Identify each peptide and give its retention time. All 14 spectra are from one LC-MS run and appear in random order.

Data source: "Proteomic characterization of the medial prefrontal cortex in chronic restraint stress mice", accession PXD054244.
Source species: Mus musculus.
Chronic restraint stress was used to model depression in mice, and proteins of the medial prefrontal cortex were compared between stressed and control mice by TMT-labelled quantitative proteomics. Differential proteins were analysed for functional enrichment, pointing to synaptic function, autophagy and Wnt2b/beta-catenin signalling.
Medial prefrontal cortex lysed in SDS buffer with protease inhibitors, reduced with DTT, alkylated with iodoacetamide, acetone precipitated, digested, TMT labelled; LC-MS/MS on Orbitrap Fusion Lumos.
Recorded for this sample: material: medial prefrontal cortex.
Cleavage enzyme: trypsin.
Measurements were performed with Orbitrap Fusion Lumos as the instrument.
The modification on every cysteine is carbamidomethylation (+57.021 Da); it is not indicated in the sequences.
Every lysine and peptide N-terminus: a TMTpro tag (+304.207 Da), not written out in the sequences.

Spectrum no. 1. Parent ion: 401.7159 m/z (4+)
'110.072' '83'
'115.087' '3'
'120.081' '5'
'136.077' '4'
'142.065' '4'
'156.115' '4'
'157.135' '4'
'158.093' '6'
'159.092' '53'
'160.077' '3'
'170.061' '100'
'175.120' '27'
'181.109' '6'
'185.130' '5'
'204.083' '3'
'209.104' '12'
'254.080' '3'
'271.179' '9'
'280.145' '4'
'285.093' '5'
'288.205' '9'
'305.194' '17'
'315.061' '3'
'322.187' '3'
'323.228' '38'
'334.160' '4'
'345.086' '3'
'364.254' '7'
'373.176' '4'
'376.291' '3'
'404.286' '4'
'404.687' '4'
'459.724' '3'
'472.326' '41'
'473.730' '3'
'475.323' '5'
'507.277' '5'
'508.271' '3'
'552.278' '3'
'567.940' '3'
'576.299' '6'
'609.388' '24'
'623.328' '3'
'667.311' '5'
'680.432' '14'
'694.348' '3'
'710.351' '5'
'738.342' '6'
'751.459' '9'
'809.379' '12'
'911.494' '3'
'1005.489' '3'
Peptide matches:
  WDSCAAHAILR | 99%
Marked peaks:
175.120  y1
288.205  y2
472.326  y4
609.388  y5
305.194  y5 2+
680.432  y6
751.459  y7
911.494  y8
158.093  y1-NH3
271.179  y2-NH3
157.135  int(AI-CO)
181.109  int(AH-CO)
185.130  int(AI)
209.104  int(AH)
280.145  int(AAH)
322.187  int(HAI)
110.072  immonium H
159.092  immonium W
Eluted at 26.7 min

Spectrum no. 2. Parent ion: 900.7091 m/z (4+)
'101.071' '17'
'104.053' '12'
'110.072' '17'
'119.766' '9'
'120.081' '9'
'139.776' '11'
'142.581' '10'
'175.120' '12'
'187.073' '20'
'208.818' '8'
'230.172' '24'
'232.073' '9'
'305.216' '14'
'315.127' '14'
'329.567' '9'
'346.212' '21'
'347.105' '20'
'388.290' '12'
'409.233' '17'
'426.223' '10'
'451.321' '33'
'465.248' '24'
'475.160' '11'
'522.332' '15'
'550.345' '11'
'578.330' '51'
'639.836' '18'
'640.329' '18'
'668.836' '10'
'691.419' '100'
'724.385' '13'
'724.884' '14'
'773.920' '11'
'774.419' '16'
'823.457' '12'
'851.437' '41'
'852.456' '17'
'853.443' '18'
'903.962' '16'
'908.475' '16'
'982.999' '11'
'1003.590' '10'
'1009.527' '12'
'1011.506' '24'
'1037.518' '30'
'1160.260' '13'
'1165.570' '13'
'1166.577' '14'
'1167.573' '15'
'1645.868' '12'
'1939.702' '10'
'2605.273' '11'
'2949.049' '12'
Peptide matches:
  CILCGEQLGMLGSACVVCEDCKK | 99%
Marked peaks:
451.321  y1
522.332  y3 2+
724.385  y6 2+
773.920  y7 2+
1645.868  y8
823.457  y8 2+
465.248  b1
578.330  b2
691.419  b3
851.437  b4
908.475  b5
1037.518  b6
1165.570  b7
550.345  a2
187.073  int(GE)
347.105  int(CGE)
101.071  immonium Q
104.053  immonium M
305.216  whole tag
724.884  y6 2+ isotope
774.419  y7 2+ isotope
1166.577  b7 isotope
1167.573  b7 2nd isotope
Eluted at 46.2 min

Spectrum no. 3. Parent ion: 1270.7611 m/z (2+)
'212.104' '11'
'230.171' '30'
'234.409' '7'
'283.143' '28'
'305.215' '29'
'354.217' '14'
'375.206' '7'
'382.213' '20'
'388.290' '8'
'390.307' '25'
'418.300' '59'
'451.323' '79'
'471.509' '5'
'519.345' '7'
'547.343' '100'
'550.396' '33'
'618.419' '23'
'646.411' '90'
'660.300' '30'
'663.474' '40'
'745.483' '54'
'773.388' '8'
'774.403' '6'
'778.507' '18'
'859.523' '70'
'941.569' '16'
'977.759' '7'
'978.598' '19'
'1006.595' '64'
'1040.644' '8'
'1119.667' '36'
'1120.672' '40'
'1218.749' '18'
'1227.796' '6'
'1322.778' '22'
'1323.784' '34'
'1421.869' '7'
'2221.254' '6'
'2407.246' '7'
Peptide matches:
  IEVVNFLVPNAVYDIVK | 99%
Marked peaks:
451.323  y1
550.396  y2
663.474  y3
778.507  y4
941.569  y5
1040.644  y6
1322.778  y9
1421.869  y10
418.300  b1
547.343  b2
646.411  b3
745.483  b4
859.523  b5
1006.595  b6
1119.667  b7
1218.749  b8
390.307  a1
519.345  a2
618.419  a3
978.598  a6
212.104  int(PN)
283.143  int(PNA)
375.206  int(NFL)
382.213  int(VPNA)
660.300  int(PNAVYD)
305.215  whole tag
1120.672  b7 isotope
1323.784  y9 isotope
Eluted at 59.9 min

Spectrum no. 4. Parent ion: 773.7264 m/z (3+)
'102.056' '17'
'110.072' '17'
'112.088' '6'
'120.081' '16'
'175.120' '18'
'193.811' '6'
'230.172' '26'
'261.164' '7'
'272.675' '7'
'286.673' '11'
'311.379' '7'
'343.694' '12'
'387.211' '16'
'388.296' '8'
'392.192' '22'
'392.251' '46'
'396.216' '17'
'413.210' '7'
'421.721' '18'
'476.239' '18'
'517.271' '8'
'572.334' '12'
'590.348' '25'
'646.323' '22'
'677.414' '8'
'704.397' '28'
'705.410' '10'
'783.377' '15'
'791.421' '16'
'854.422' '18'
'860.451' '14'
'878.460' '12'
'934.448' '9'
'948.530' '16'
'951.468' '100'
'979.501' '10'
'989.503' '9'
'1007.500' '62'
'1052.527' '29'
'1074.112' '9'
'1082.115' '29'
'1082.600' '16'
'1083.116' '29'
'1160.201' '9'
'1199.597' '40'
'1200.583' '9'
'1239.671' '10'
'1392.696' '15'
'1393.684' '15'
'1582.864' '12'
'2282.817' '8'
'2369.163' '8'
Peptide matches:
  SPTNSSEIFTPAHEENVR | 99%
Marked peaks:
175.120  y1
517.271  y4
646.323  y5
783.377  y6
392.192  y6 2+
854.422  y7
951.468  y8
476.239  y8 2+
1052.527  y9
1199.597  y10
392.251  b1
590.348  b3
704.397  b4
791.421  b5
878.460  b6
1007.500  b7
934.448  y8-NH3
572.334  b3-H2O
860.451  b6-H2O
989.503  b7-H2O
261.164  int(IF)
102.056  immonium E
110.072  immonium H
112.088  immonium R-NH3
120.081  immonium F
Eluted at 28.4 min

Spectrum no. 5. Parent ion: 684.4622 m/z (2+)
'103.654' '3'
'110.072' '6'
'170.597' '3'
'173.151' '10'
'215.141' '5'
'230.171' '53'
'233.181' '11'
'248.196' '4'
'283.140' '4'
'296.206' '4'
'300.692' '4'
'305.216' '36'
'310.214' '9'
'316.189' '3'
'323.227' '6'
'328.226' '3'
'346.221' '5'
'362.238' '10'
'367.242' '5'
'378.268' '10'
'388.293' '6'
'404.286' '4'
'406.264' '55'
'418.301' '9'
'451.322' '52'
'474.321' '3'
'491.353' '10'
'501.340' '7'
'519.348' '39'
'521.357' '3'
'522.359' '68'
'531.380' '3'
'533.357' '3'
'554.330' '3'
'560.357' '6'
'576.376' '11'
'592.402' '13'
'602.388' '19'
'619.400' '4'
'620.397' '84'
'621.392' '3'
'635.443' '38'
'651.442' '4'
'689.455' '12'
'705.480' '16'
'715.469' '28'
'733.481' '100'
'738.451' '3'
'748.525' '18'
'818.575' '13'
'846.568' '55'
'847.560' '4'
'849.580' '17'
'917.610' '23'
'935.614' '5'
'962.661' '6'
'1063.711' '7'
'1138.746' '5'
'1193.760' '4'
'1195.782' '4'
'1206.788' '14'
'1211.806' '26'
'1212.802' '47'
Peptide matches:
  TLTLIAK | 99%
Marked peaks:
451.322  y1
522.359  y2
635.443  y3
748.525  y4
849.580  y5
962.661  y6
406.264  b1
519.348  b2
620.397  b3
733.481  b4
846.568  b5
917.610  b6
501.340  b2-H2O
602.388  b3-H2O
715.469  b4-H2O
378.268  a1
491.353  a2
592.402  a3
818.575  a5
215.141  int(LT)
310.214  int(LTL-H2O)
328.226  int(LTL)
305.216  whole tag
Eluted at 41.4 min

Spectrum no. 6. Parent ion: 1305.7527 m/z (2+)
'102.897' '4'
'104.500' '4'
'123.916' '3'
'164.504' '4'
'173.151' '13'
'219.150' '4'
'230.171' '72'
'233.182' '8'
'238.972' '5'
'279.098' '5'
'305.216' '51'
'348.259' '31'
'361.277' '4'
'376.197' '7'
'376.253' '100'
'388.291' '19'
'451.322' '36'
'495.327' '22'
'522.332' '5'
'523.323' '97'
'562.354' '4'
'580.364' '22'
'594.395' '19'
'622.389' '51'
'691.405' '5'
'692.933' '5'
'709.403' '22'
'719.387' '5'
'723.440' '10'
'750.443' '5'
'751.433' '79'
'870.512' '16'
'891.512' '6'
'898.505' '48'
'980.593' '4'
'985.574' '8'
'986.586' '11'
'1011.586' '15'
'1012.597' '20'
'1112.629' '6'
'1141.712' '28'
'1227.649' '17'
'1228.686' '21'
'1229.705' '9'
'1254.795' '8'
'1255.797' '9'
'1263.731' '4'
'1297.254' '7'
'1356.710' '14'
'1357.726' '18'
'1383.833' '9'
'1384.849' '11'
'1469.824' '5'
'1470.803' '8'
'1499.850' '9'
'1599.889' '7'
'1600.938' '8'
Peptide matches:
  AFVEFLTDEIKEEK | 99%
Marked peaks:
451.322  y1
580.364  y2
709.403  y3
1141.712  y4
1254.795  y5
1383.833  y6
376.253  b1
523.323  b2
622.389  b3
751.433  b4
898.505  b5
1011.586  b6
1112.629  b7
1227.649  b8
1356.710  b9
562.354  y2-H2O
691.405  y3-H2O
348.259  a1
495.327  a2
594.395  a3
723.440  a4
870.512  a5
1297.254  p-NH3 2+
305.216  whole tag
1255.797  y5 isotope
1384.849  y6 isotope
Eluted at 57.8 min

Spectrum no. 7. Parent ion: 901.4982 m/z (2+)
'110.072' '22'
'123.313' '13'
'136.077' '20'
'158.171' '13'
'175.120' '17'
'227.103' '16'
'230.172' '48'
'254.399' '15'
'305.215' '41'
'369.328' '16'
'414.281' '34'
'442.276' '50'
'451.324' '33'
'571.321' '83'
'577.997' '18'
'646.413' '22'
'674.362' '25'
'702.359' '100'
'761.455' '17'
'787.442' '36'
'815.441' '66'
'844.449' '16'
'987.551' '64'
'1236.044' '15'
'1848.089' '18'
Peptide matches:
  HEMLPEFYK | 99%
Marked peaks:
451.324  y1
761.455  y3
987.551  y5
442.276  b1
571.321  b2
702.359  b3
815.441  b4
414.281  a1
674.362  a3
227.103  int(PE)
110.072  immonium H
136.077  immonium Y
305.215  whole tag
Eluted at 38.9 min

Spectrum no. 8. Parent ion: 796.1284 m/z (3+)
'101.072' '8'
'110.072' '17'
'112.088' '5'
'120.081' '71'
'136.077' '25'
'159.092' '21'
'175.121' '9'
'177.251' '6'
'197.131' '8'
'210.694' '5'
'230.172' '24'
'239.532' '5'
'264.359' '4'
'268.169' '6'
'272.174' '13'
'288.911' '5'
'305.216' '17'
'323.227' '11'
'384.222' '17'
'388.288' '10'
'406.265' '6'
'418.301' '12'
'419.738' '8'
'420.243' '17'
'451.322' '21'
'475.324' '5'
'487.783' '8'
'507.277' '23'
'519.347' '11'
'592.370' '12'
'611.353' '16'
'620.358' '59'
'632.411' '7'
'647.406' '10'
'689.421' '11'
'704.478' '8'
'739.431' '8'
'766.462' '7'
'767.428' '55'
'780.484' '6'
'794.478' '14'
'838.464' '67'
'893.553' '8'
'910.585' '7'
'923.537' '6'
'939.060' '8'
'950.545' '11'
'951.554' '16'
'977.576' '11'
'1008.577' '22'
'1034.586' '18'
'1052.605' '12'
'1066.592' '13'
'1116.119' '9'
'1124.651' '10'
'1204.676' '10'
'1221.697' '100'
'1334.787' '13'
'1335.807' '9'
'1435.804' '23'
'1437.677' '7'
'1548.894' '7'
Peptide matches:
  DSIFALTLPFSGEKPR | 99%
Marked peaks:
175.121  y1
272.174  y2
704.478  y3
977.576  y6
1124.651  y7
1221.697  y8
611.353  y8 2+
1334.787  y9
1548.894  y11
420.243  b1
507.277  b2
620.358  b3
767.428  b4
838.464  b5
951.554  b6
1052.605  b7
1204.676  y8-NH3
766.462  y11-NH3 2+
1034.586  b7-H2O
592.370  a3
739.431  a4
112.088  immonium R-NH3
120.081  immonium F
305.216  whole tag
Eluted at 54.0 min

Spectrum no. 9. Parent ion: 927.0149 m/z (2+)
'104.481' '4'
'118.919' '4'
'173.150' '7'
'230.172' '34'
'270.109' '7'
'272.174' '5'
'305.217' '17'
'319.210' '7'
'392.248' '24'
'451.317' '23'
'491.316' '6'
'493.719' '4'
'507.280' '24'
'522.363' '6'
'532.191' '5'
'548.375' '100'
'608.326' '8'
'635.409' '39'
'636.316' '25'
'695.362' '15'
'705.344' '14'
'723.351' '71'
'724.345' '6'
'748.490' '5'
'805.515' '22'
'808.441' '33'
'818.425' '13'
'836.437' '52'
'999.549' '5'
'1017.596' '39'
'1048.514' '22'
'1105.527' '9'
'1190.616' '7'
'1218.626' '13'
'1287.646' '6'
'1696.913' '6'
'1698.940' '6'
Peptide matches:
  SDESLPDGLSPK | 99%
Marked peaks:
451.317  y1
548.375  y2
635.409  y3
748.490  y4
805.515  y5
1017.596  y7
392.248  b1
507.280  b2
636.316  b3
723.351  b4
836.437  b5
1048.514  b7
1105.527  b8
1218.626  b9
705.344  b4-H2O
818.425  b5-H2O
1287.646  b10-H2O
608.326  a3
808.441  a5
270.109  int(PDG)
305.217  whole tag
Eluted at 36.1 min

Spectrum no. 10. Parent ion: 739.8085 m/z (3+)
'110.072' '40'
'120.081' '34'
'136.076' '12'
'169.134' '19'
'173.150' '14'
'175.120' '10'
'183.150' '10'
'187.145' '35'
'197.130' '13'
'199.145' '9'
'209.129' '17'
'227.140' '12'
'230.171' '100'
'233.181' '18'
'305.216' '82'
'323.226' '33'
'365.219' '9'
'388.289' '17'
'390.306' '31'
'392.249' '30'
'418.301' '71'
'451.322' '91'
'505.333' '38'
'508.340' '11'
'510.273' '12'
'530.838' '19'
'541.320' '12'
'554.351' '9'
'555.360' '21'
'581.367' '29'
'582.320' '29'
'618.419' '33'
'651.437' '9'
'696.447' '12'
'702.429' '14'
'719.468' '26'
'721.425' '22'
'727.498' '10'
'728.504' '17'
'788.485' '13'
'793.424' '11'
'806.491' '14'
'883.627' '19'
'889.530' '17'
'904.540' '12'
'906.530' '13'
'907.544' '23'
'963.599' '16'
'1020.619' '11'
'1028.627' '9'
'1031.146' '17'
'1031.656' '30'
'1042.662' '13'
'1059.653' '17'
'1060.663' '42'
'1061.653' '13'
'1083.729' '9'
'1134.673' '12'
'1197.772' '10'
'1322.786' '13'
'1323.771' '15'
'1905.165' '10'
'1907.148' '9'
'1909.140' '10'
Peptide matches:
  SLLTSTINSIKK | 99%
Marked peaks:
451.322  y1
883.627  y2
1083.729  y4
1197.772  y5
392.249  b1
505.333  b2
618.419  b3
719.468  b4
806.491  b5
907.544  b6
1020.619  b7
1134.673  b8
788.485  b5-H2O
889.530  b6-H2O
305.216  whole tag
Eluted at 45.1 min

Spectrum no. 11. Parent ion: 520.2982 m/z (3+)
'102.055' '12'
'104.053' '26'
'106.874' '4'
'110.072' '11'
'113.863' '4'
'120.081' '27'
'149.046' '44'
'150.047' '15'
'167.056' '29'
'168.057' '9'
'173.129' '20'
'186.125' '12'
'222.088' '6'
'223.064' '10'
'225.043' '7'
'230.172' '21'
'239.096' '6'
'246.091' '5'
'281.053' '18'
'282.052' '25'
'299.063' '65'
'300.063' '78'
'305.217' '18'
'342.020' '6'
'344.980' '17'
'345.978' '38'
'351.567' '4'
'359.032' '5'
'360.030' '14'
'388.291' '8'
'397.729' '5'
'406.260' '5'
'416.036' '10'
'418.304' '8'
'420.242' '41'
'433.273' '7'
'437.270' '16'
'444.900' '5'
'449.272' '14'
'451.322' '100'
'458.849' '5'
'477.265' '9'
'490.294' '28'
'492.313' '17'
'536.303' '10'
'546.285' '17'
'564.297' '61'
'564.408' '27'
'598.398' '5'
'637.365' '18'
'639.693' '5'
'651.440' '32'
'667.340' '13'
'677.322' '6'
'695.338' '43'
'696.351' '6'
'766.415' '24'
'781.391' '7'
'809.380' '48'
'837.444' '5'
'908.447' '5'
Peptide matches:
  DGSMNVSLK | 99%
Marked peaks:
451.322  y1
564.408  y2
651.440  y3
420.242  b1
477.265  b2
564.297  b3
695.338  b4
809.380  b5
908.447  b6
546.285  b3-H2O
677.322  b4-H2O
449.272  a2
536.303  a3
667.340  a4
781.391  a5
104.053  immonium M
305.217  whole tag
Eluted at 34.0 min

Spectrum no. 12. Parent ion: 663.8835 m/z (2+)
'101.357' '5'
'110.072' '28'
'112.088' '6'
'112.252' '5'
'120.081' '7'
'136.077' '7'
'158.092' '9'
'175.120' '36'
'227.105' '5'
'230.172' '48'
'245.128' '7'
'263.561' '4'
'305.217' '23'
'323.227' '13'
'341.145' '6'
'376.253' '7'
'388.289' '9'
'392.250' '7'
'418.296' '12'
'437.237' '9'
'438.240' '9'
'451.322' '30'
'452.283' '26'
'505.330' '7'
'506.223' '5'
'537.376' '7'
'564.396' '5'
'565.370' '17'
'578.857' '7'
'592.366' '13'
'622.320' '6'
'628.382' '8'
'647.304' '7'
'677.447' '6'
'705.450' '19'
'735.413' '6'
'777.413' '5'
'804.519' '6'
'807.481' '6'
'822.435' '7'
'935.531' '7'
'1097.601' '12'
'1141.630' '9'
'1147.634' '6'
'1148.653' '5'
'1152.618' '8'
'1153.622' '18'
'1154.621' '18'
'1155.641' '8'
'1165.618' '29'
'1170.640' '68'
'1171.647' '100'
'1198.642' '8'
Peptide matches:
  SLSLVSSSSR | 99%
Marked peaks:
175.120  y1
622.320  y6
822.435  y8
392.250  b1
505.330  b2
592.366  b3
705.450  b4
804.519  b5
158.092  y1-NH3
245.128  y2-NH3
506.223  y5-NH3
112.088  immonium R-NH3
305.217  whole tag
Eluted at 31.6 min

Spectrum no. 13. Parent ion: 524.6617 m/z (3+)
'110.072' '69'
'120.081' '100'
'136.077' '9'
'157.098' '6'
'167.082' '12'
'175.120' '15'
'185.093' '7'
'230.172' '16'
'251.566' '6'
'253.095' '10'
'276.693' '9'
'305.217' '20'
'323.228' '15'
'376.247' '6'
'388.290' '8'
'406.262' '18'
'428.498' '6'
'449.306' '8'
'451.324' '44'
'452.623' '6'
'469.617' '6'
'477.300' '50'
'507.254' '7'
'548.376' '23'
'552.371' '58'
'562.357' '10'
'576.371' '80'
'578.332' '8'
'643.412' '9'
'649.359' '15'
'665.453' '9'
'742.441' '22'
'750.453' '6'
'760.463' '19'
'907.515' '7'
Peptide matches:
  TAVPSFLTK | 99%
Marked peaks:
451.324  y1
552.371  y2
276.693  y2 2+
665.453  y3
406.262  b1
477.300  b2
576.371  b3
760.463  b5
907.515  b6
742.441  b5-H2O
449.306  a2
548.376  a3
157.098  int(PS-CO)
167.082  int(PS-H2O)
185.093  int(PS)
120.081  immonium F
305.217  whole tag
Eluted at 43.4 min

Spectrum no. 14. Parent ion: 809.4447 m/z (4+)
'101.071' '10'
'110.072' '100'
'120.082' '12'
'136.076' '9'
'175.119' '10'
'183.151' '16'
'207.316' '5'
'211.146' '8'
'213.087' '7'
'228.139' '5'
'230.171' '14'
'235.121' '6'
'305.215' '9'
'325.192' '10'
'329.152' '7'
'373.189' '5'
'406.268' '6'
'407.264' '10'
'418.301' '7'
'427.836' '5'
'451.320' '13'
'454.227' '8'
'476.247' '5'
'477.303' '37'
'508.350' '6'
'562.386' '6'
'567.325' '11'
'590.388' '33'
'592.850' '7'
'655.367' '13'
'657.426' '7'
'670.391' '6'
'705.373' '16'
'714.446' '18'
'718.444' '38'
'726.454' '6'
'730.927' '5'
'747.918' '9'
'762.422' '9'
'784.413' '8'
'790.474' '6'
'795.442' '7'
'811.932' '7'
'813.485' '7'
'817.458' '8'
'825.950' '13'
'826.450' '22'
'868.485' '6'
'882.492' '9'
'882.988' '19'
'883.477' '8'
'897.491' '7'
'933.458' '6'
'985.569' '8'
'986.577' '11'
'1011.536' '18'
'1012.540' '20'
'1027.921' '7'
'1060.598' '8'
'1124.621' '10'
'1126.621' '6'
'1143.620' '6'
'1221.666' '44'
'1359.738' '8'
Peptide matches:
  TAIQPGTSHPDIQLLHPINLEFFVSR | 90%
Marked peaks:
175.119  y1
655.367  y5
784.413  y6
897.491  y7
1011.536  y8
1124.621  y9
1221.666  y10
406.268  b1
477.303  b2
590.388  b3
718.444  b4
1060.598  b8
705.373  b11 2+
825.950  b13 2+
882.492  b14 2+
562.386  a3
183.151  int(PI-CO)
211.146  int(PI)
213.087  int(PD)
235.121  int(HP)
325.192  int(PIN)
101.071  immonium Q
110.072  immonium H
120.082  immonium F
305.215  whole tag
826.450  b13 2+ isotope
882.988  b14 2+ isotope
1012.540  y8 isotope
Eluted at 52.5 min